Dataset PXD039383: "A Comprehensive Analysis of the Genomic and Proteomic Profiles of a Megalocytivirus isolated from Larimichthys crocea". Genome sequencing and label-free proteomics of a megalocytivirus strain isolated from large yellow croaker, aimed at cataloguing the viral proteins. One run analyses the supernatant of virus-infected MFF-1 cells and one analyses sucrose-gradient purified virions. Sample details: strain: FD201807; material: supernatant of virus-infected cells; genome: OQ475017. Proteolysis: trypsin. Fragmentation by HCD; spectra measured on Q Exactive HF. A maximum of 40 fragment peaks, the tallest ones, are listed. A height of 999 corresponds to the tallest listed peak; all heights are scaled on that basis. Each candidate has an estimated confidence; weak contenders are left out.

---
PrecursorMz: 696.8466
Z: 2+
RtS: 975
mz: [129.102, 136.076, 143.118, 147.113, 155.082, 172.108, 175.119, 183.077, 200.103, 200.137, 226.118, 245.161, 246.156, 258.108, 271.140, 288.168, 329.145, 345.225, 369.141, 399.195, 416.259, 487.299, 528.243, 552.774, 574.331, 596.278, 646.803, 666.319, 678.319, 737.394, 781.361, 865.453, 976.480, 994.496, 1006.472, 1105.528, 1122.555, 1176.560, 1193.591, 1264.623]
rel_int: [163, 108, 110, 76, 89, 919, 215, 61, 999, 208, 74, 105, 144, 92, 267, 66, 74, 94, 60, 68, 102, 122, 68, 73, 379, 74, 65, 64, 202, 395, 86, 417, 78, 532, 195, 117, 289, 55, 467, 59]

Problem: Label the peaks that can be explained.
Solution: 136.076 (Imm-Y); 172.108 (a2); 175.119 (y1); 200.103 (b2); 246.156 (y2); 258.108 (int(QE)); 271.140 (b3); 329.145 (int(AQE)); 345.225 (y3); 399.195 (b4); 416.259 (y4); 487.299 (y5); 528.243 (b5); 552.774 (y10-H2O^2); 574.331 (y6); 737.394 (y7); 865.453 (y8); 976.480 (y9-H2O); 994.496 (y9); 1105.528 (y10-NH3); 1122.555 (y10); 1176.560 (y11-NH3); 1193.591 (y11); 1264.623 (y12)

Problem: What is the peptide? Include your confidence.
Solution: (cam)-AAAQEQYSAAVAR [0.85]

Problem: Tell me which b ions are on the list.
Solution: b2, b3, b4 and b5.

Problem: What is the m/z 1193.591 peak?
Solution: You are looking at y11 at m/z 1193.591, which corresponds to the last 11 residues (AQEQYSAAVAR), charge 1+.

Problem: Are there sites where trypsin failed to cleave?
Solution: Missed sites: 0.